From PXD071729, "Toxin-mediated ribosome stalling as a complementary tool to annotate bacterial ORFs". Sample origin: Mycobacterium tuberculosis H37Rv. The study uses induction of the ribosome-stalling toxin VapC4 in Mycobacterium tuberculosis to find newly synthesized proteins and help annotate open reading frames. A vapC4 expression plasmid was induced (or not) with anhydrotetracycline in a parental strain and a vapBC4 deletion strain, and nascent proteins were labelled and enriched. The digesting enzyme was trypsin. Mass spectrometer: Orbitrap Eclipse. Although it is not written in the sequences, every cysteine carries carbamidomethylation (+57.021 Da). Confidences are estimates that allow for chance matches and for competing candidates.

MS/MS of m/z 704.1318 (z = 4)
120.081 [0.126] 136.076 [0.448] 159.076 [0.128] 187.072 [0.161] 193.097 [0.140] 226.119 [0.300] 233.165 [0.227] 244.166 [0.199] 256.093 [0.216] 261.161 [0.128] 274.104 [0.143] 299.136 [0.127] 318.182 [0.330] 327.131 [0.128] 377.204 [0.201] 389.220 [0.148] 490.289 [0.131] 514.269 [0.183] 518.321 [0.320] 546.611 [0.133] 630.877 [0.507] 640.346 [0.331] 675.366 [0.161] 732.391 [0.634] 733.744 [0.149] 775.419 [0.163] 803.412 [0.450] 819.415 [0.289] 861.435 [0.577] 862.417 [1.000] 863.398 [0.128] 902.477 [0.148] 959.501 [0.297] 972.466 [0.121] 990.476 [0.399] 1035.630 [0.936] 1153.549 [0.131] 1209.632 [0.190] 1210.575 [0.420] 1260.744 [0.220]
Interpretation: ADSAGTLVSSHLM(ox)GPIPQPSAIRPGIPK [tentative]
Measured neutral mass: 2812.498 Da
Annotated peaks: 244.166 = y2, 1035.630 = y10, 518.321 = y10^2+, 1260.744 = y12, 630.877 = y12^2+, 187.072 = b2, 274.104 = b3, 256.093 = b3-H2O, 327.131 = b4-H2O, 159.076 = a2
Looks chimeric with: LFGAPPGYVGYEEGGQLTEK (3+), giving 261.161 = b2, 318.182 = b3, 377.204 = y3, 389.220 = b4, 490.289 = y4, 640.346 = b7, 675.366 = y6, 732.391 = y7, 803.412 = b8, 861.435 = y8, 902.477 = b9, 959.501 = b10, 990.476 = y9